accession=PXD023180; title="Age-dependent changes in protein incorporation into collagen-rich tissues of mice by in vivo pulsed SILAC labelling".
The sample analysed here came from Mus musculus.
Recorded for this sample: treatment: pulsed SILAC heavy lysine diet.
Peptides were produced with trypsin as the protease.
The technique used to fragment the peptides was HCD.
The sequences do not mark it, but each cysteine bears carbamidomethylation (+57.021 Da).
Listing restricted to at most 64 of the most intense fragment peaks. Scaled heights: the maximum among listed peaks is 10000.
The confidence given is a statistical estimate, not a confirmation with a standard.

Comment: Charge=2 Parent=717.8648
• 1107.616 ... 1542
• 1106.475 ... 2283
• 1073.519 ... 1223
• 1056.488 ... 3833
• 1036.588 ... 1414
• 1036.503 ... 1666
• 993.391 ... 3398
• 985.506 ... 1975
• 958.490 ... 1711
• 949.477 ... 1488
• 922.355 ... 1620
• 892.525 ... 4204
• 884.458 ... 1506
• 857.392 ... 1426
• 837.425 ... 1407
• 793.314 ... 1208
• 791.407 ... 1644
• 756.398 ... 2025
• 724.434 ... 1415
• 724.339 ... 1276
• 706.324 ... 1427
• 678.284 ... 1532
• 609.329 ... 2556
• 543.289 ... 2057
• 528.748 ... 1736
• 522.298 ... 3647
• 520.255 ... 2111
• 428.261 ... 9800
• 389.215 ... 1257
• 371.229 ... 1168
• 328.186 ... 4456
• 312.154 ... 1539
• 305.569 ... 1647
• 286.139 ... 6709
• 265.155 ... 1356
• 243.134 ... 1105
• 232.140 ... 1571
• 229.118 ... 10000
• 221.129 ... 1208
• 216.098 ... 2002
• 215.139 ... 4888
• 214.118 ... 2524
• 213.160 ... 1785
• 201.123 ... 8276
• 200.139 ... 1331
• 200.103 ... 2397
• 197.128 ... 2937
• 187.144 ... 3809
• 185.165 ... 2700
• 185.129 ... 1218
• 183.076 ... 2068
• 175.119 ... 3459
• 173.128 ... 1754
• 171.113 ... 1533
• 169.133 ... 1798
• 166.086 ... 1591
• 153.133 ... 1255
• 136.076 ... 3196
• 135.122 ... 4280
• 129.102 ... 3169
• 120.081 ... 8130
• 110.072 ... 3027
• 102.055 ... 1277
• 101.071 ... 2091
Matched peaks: {"153.133": "y1 +K(+6.02)", "522.298": "y5", "609.329": "y6 +S", "756.398": "y7 +F", "958.490": "y9 +TT", "1073.519": "y10 +D", "215.139": "b2 +LT", "135.122": "y1-H2O", "1056.488": "y10-NH3", "528.748": "y10-NH3++", "197.128": "b2-H2O", "187.144": "a2", "120.081": "Imm-F"}
ID: LTFDTTFSPNTGK(+6.02)
Confidence: confident
Chemical formula: C58[13C]6H97N15O22
Calculated monoisotopic mass: 1433.7134 Da
Precursor error: +1.2 ppm
Cleavages seen: 7 of 12
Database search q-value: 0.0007
Protein: Non-selective voltage-gated ion channel VDAC2 (Vdac2, Q60930)
Organism: Mus musculus
Neutral mass: 1433.715 Da